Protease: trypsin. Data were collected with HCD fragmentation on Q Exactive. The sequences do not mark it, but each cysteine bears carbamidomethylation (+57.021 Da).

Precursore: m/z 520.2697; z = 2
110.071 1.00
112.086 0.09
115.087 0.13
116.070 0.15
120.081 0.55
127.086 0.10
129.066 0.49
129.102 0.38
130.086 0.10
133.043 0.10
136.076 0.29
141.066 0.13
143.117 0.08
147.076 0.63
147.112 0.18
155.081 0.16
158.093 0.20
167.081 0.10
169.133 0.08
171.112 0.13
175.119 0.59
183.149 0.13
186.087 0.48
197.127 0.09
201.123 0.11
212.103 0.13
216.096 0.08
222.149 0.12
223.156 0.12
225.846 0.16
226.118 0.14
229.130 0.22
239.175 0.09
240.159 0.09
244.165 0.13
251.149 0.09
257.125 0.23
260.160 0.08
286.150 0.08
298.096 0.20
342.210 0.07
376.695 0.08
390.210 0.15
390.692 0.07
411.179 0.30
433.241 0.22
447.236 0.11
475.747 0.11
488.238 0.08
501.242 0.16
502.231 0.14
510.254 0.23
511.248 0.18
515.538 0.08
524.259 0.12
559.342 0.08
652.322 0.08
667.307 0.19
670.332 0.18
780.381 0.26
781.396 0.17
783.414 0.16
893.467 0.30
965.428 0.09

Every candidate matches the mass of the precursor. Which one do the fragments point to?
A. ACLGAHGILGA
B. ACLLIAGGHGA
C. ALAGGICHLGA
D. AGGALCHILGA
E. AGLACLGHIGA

AGGALCHILGA, option D. b and y ions matched in the spectrum: 8 for A, 4 for B, 8 for C, 12 for D and 8 for E.

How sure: confident, 99%
Marked peaks: 110.071 = immonium H; 147.076 = y2; 129.066 = b2; 186.087 = b3; 411.179 = internal LCH; 893.467 = b9; 780.381 = b8; 257.125 = b4; 229.130 = a4; 158.093 = a3; 670.332 = y6; 783.414 = y7; 447.236 = b9^2; 475.747 = b10^2; 133.043 = immonium C(cam); 260.160 = y3; 390.692 = b8^2